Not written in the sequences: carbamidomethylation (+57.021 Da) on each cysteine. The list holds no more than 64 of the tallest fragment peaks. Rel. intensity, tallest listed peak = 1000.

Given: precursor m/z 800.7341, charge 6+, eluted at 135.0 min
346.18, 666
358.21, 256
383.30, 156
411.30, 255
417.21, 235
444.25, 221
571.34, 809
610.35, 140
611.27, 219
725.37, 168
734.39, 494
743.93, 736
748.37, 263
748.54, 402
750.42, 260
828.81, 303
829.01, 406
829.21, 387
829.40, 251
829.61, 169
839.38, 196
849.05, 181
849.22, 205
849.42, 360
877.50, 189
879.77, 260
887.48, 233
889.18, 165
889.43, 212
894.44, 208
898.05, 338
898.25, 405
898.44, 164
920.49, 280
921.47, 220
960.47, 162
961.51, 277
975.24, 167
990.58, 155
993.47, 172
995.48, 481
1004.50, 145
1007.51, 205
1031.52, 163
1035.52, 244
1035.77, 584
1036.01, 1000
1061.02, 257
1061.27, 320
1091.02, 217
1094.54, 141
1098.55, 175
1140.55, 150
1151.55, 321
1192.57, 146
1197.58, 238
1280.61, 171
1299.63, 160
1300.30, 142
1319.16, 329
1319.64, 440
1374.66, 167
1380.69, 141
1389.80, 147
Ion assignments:
750.42 y6
887.48 y7
444.25 y7++
1091.02 y18++
1140.55 y19++
1319.16 y22++
879.77 y22+++
1299.63 y11-NH3
Peptide: LMAPFTPFLTEHIYQNMKPFIVFDESEKENDSIHYLMVPK (0.60)
Measured neutral mass: 4798.361 Da

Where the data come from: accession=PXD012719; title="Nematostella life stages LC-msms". Material from Nematostella vectensis was analysed. Cleavage enzyme: trypsin. Fragmentation: HCD; instrument: Q Exactive.